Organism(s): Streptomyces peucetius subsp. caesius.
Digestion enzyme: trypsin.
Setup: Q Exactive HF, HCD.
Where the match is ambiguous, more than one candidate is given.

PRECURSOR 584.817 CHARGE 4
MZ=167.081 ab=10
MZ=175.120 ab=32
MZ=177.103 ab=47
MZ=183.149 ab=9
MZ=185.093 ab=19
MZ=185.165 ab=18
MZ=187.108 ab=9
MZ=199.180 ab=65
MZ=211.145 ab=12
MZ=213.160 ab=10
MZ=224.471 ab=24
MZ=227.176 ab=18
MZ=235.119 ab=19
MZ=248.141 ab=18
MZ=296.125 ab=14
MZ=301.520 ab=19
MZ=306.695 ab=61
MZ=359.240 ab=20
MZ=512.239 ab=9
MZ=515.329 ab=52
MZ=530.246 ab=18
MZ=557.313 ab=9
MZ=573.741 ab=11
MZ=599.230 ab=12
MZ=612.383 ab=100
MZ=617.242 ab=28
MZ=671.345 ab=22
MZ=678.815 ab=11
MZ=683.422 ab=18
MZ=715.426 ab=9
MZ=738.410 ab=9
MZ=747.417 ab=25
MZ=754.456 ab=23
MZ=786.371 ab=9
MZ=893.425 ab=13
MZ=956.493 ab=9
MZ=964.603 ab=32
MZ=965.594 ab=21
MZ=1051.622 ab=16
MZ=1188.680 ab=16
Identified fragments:
| m/z | ion |
|---|---|
| 175.120 | y1 +R |
| 359.240 | y3 +AL |
| 515.329 | y5 +GV |
| 612.383 | y6 +P |
| 306.695 | y6(2+) |
| 683.422 | y7 +A |
| 754.456 | y8 +A |
| 964.603 | y10 +PL |
| 1051.622 | y11 +S |
| 1188.680 | y12 +H |
| 747.417 | y15(2+) +PHA |
| 227.176 | b2 +IL |
| 738.410 | y15-H2O(2+) |
| 199.180 | a2 |
| 167.081 | internal-PS-H2O |
| 183.149 | internal-LP-CO |
| 185.093 | internal-PS |
| 211.145 | internal-LP |
| 235.119 | internal-PH |
| 530.246 | internal-PHAHS |
| 617.242 | internal-PSETSD |
Possible peptides: {"ILPSETSDPHAHSPLAAPGVALR": "confident, 99%"}
Mods: none
Calculated monoisotopic mass: 2335.2284 Da
Bond coverage: 11 of 22
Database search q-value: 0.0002
Order not shown by the fragments: P3-D8, P9-A11, P14-L15, G19-V20, A21-L22